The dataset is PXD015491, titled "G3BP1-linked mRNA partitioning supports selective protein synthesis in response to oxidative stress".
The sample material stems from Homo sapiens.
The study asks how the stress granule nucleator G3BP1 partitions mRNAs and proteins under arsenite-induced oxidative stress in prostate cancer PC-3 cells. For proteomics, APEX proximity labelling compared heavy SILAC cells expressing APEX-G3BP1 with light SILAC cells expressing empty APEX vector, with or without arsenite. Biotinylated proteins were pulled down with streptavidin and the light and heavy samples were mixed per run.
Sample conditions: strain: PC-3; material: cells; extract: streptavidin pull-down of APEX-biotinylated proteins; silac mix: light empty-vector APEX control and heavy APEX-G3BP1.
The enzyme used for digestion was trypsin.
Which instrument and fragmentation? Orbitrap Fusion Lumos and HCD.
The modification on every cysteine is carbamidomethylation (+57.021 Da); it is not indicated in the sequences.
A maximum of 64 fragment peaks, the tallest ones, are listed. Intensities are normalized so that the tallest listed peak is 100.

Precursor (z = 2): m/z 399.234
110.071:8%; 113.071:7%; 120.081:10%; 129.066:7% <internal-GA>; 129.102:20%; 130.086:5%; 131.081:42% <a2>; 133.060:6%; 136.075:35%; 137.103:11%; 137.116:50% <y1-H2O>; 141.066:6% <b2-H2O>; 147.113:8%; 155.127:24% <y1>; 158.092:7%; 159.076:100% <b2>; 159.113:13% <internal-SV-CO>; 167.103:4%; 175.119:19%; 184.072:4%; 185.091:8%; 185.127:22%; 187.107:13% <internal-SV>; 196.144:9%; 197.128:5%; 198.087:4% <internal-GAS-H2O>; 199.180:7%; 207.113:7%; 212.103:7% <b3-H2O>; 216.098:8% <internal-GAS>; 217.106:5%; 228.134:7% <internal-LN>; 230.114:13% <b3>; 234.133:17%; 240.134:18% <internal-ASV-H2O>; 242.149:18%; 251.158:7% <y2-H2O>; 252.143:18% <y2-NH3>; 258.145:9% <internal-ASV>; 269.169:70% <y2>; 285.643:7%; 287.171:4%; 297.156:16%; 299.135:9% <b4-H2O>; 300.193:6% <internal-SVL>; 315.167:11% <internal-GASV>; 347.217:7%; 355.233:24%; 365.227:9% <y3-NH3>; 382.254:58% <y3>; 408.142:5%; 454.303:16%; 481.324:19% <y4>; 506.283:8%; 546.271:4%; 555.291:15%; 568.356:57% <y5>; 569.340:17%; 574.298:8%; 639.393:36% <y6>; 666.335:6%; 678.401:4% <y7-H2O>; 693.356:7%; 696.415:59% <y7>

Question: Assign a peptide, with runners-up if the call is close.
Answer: TGASVLNK(+8)
Confidence: 0.99
Alternative assignments: none

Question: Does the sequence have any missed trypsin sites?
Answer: Zero missed sites.